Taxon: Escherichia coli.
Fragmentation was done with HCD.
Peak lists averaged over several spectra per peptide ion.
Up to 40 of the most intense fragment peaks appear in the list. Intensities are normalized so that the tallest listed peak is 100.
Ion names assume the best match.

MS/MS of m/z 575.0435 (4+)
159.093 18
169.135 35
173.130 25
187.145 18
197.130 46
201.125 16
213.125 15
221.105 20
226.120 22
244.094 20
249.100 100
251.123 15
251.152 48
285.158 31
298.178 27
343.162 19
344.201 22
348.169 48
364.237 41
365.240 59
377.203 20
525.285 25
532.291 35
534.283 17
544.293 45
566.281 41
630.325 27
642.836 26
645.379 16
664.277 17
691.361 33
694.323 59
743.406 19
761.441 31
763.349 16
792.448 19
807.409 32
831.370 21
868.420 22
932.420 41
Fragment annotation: 642.836 is y12++ | 285.158 is b3 +NGL | 159.093 is imm W
First choice: NGLLWDNSLNVDGIKTGHTDK
Confidence: tentative, 60%
Lower-ranked matches: -